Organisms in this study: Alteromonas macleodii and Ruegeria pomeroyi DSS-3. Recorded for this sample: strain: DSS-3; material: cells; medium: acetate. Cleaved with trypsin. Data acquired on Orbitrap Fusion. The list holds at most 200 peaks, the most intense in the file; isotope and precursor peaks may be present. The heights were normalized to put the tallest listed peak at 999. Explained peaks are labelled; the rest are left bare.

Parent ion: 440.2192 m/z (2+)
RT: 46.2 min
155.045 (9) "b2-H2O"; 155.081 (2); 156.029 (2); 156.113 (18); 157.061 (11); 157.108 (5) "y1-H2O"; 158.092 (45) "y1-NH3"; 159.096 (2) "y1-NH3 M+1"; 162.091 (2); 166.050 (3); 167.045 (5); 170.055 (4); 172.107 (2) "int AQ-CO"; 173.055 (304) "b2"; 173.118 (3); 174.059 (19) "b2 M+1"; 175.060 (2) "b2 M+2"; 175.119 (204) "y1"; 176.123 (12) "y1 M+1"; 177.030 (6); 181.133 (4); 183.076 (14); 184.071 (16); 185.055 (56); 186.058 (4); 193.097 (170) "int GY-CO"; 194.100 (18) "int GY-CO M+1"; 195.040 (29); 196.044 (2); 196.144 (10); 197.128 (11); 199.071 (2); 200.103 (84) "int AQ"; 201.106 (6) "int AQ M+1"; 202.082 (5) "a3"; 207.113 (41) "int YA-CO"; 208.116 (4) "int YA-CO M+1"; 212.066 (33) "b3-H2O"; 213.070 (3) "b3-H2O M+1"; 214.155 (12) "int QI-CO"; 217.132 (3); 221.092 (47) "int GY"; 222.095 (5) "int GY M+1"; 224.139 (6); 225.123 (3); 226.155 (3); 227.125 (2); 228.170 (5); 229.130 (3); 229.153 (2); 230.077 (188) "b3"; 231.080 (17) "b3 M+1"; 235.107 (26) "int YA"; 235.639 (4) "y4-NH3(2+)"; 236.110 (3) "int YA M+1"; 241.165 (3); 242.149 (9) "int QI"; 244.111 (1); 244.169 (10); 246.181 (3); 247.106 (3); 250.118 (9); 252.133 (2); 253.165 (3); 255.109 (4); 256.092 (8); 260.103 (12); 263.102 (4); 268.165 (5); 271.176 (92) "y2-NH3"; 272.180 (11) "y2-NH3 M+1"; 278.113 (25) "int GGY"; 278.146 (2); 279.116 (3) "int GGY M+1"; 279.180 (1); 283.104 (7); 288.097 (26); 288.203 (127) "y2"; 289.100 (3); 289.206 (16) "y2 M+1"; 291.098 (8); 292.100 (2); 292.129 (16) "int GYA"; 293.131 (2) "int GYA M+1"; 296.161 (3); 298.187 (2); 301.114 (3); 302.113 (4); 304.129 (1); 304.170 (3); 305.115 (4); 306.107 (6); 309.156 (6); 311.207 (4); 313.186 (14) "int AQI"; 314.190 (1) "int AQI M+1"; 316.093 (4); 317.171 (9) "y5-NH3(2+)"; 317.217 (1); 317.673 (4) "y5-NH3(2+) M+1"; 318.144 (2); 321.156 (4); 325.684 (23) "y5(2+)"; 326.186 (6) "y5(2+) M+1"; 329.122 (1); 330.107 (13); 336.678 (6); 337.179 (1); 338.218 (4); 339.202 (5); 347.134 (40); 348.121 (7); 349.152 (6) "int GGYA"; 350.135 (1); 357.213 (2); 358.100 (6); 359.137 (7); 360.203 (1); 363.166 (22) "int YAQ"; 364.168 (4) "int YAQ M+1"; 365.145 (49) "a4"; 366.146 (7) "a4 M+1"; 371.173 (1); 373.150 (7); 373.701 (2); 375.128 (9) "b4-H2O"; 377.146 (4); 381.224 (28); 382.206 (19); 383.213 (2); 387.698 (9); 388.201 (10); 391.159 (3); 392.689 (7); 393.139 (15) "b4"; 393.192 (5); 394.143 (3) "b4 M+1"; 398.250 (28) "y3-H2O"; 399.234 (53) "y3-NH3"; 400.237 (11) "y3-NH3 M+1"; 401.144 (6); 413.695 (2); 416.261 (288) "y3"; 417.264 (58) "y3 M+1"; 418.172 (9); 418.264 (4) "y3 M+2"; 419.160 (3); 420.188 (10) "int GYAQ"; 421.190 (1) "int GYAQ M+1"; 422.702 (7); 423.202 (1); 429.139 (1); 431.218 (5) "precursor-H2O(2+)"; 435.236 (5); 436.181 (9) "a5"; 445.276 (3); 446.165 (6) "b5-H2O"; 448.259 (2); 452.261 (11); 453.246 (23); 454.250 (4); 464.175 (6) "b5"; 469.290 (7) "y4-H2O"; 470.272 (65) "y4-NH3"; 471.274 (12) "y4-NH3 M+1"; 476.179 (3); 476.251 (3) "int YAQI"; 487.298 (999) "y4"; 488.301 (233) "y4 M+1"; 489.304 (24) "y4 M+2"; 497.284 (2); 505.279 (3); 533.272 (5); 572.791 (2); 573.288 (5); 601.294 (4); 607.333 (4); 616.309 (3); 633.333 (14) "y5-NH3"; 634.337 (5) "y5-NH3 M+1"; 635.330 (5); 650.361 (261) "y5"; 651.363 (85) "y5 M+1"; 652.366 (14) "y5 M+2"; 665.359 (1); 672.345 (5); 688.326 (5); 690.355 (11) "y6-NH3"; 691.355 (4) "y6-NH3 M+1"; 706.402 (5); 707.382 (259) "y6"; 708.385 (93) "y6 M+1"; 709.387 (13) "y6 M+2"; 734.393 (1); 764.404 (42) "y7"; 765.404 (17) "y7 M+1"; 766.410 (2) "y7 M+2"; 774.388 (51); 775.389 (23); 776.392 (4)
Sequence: DGGYAQIR
Match confidence: firm
Mods: none | Molecular formula: C37H58N12O13 | Mass error: -0.9 ppm | Share of listed intensity explained: 85% | Bonds covered: 7 of 7 | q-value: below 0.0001 | Protein match: Large ribosomal subunit protein uL2 (rplB, Q5LW59) | Location: 168-175 | Precursor neutral mass: 878.424 Da | Order not shown by the fragments: none